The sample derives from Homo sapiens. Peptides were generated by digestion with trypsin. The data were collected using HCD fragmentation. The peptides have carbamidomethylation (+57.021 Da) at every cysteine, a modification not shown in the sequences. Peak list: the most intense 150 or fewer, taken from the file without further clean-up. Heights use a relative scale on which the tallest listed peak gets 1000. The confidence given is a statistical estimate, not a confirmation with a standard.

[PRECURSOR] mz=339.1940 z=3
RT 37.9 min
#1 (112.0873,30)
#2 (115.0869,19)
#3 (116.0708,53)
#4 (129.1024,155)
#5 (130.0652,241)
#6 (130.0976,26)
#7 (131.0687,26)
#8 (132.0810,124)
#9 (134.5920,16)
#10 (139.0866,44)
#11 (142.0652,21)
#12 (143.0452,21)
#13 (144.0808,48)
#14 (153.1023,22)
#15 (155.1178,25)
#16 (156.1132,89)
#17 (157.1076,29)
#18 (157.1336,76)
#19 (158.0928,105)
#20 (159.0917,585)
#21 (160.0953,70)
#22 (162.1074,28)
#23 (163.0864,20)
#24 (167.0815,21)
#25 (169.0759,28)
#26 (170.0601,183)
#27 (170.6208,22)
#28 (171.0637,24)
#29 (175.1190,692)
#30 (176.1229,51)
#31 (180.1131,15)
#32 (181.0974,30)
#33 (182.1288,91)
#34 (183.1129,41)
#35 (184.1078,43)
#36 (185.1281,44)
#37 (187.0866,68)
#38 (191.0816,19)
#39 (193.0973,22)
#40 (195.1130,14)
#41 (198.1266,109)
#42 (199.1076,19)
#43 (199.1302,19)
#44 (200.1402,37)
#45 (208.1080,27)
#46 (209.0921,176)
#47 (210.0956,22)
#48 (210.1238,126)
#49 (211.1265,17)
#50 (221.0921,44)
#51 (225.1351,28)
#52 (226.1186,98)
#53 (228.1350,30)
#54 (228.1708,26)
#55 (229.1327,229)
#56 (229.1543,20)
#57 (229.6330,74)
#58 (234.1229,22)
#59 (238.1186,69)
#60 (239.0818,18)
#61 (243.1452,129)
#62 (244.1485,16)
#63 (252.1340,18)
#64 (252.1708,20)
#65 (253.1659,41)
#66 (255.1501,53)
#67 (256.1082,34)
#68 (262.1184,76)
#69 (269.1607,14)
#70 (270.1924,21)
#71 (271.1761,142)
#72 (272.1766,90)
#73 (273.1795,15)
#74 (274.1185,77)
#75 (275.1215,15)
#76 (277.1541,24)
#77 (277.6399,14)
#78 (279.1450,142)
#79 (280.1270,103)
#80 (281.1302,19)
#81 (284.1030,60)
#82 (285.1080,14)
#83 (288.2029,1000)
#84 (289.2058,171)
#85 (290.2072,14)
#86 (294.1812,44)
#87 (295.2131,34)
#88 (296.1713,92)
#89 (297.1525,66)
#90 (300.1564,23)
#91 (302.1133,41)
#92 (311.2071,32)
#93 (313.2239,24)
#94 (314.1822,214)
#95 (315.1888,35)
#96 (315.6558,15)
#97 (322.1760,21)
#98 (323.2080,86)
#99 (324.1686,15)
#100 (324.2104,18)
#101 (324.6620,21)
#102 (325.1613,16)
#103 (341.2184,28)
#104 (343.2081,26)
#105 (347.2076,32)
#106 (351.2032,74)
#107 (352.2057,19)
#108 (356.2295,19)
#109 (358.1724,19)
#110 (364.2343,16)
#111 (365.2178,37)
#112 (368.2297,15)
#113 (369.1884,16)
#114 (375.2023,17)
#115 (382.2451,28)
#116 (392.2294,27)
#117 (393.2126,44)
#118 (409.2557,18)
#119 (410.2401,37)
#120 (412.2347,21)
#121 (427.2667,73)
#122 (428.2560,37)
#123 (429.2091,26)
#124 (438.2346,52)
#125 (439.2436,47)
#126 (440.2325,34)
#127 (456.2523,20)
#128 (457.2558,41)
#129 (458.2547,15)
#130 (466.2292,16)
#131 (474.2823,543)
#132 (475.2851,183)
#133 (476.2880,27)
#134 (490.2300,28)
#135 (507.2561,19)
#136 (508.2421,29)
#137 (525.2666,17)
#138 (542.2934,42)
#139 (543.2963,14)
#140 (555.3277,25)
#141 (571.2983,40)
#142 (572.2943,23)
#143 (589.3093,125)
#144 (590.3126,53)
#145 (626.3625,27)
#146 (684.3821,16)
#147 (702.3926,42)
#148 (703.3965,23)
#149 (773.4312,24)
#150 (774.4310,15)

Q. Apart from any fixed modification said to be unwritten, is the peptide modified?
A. None.

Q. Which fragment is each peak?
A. y2 = 288.2029, y1 = 175.1190, imm. W = 159.0917, y3 = 474.2823, y3-17^2 = 229.1327, b3 = 314.1822, y3 13C = 475.2851, y2 13C = 289.2058, y2-17 = 271.1761, b2 = 243.1452, y4 = 589.3093, y1-17 = 158.0928, b2-17 = 226.1186, b3-18 = 296.1713, internal DW-28 = 274.1185, internal AL-28 = 157.1336, y3-17^2 13C = 229.6330, b4 = 427.2667, imm. W 13C = 160.0953, b3-17 = 297.1525, y4 13C = 590.3126, y1 13C = 176.1229, internal AL = 185.1281, y5 = 702.3926, b5 = 542.2934, internal DW = 302.1133, y3-17 = 457.2558, y4-18 = 571.2983, internal KA = 200.1402, b4-17 = 410.2401, b3 13C = 315.1888, imm. R-17 = 112.0873, y1-18 = 157.1076, b2-18 = 225.1351, y3 13C2 = 476.2880, y6 = 773.4312, internal KAL = 313.2239, internal ALD = 300.1564, y5 13C = 703.3965, y2-18 = 270.1924, b4-18 = 409.2557, b5-17 = 525.2666, y5-18 = 684.3821, b2 13C = 244.1485, y3-17 13C = 458.2547, internal DW-28 13C = 275.1215, y6 13C = 774.4310, y2 13C2 = 290.2072, b5 13C = 543.2963

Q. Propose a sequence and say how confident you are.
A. NKALDWLR (confidence 99%)

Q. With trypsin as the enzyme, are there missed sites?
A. 1 in total, after K2.

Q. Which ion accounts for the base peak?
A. That's y2 at m/z 288.2029, in other words the last 2 residues (LR), charge 1+.

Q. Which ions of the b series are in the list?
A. b2, b3, b4 and b5.

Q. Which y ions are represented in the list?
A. y1, y2, y3, y4, y5 and y6.